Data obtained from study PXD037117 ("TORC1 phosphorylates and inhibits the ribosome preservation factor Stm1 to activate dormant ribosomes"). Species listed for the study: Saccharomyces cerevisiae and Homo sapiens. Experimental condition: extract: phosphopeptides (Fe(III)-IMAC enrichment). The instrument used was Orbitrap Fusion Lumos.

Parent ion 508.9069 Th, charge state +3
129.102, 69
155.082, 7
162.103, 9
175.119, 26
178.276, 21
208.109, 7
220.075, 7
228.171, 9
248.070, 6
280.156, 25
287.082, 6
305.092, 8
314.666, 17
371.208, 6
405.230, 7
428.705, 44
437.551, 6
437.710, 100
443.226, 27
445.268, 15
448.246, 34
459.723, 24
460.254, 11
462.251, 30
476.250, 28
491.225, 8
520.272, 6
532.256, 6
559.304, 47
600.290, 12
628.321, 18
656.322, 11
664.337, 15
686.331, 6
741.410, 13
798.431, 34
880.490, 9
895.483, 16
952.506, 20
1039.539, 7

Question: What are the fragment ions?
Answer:
- y1 +R, 175.119
- y3 +MV, 405.230
- y4 +G, 462.251
- y5 +P, 559.304
- y5++, 280.156
- b2 +VK, 228.171
- b5 +C[Carbamidomethyl]SG, 532.256
- b7 +PG, 686.331
- y6-H3PO4, 628.321
- y6-H3PO4++, 314.666
- y7-H3PO4, 741.410
- y7-H3PO4++, 371.208
- y8-H3PO4, 798.431
- y9-H3PO4, 895.483
- y9-H3PO4++, 448.246
- y10-H3PO4, 952.506
- y11-H3PO4, 1039.539
- y11-H3PO4++, 520.272
- y12-H3PO4++, 600.290
- y13-H3PO4++, 664.337
- p-H3PO4+++, 476.250
- int(GP), 155.082
- int(C[Carbamidomethyl]S-CO), 220.075
- int(C[Carbamidomethyl]S), 248.070
- int(C[Carbamidomethyl]SG-H2O), 287.082
- int(C[Carbamidomethyl]SG), 305.092

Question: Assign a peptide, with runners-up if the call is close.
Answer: VKC[Carbamidomethyl]SGPGLS[Phospho]PGMVR
Reliability: 99%
Competing matches: none in contention

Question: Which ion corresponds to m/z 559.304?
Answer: Identity of m/z 559.304: y5 - the last 5 residues (PGMVR), charge 1+.

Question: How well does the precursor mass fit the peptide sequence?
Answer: The error is -0.1 ppm, given a calculated m/z of 508.9069.

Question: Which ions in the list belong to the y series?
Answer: y1, y3, y4 and y5.

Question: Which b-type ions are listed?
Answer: b2, b5 and b7.